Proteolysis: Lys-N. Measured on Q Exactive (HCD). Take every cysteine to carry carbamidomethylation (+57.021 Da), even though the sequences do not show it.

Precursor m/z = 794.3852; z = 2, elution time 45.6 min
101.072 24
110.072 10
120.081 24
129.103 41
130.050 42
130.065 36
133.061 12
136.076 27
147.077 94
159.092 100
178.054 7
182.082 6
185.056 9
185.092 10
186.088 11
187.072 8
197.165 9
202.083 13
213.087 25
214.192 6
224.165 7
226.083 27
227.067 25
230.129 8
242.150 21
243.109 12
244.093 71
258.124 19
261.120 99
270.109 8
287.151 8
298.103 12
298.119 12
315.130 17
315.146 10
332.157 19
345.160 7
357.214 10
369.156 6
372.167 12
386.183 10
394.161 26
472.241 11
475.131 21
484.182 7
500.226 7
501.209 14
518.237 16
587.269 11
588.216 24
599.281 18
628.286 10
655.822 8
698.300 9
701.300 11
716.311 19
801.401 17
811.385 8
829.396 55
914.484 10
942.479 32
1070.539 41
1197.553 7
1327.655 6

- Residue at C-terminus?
  Glutamine, i.e. Q.

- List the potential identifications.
    KIDDDEIIQWANQ, probability 0.99

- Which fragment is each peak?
  immonium Q = 101.07, y1-NH3 = 130.05, y1 = 147.08, immonium W = 159.09, AN internal = 186.09, a2 = 214.19, WA-CO internal = 230.13, IQ internal = 242.15, y2-H2O = 243.11, y2-NH3 = 244.09, WA internal = 258.12, y2 = 261.12, QW-CO internal = 287.15, y3-NH3 = 315.13, QW internal = 315.15, y3 = 332.16, b3 = 357.21, WAN internal = 372.17, QWA internal = 386.18, b4 = 472.24, DDDE internal = 475.13, y4-H2O = 500.23, y4-NH3 = 501.21, y4 = 518.24, b5 = 587.27, b11-NH3++ = 655.82, b6-H2O = 698.30, b6 = 716.31, a7 = 801.40, b7-H2O = 811.39, b7 = 829.40, a8 = 914.48, b8 = 942.48, b9 = 1070.54, b11 = 1327.66